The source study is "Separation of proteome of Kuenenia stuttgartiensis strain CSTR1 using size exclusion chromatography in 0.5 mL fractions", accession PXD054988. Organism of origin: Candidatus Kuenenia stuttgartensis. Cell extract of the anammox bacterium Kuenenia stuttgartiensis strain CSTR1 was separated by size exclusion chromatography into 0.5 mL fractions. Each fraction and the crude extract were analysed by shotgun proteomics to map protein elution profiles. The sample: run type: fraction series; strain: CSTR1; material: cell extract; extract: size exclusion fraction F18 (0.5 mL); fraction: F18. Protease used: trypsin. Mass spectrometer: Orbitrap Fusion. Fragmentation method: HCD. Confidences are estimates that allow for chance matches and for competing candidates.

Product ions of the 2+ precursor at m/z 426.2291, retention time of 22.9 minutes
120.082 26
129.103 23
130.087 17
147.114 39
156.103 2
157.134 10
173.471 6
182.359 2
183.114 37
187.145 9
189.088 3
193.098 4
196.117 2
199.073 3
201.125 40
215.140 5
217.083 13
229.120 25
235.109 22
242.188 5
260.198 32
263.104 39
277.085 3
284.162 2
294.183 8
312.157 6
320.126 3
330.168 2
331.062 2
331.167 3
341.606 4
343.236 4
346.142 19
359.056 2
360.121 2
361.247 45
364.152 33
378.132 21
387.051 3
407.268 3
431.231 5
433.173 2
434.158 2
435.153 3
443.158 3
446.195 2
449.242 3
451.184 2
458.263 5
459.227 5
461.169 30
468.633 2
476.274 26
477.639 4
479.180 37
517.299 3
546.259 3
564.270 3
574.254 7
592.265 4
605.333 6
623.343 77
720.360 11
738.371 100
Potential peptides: {"LDFDTLK": "99%"}
PTMs: none | Precursor mass error: +0.0 ppm | Matched intensity: 81% | Bond coverage: 6 of 6 | Protein: Putative fructose-biphosphate aldolase (fba, Q1PYR9) | Location: 305-311
Interpreted peaks:
147.114  y1
260.198  y2
361.247  y3
476.274  y4
623.343  y5
738.371  y6
229.120  b2
592.265  b5
129.103  y1-H2O
130.087  y1-NH3
242.188  y2-H2O
343.236  y3-H2O
458.263  y4-H2O
605.333  y5-H2O
720.360  y6-H2O
574.254  b5-H2O
201.125  a2
564.270  a5
187.145  internal-TL-CO
189.088  internal-DT-CO
199.073  internal-DT-H2O
215.140  internal-TL
217.083  internal-DT
235.109  internal-DF-CO
263.104  internal-DF
312.157  internal-DTL-H2O
330.168  internal-DTL
346.142  internal-FDT-H2O
364.152  internal-FDT
378.132  internal-DFD
479.180  internal-DFDT
120.082  imm F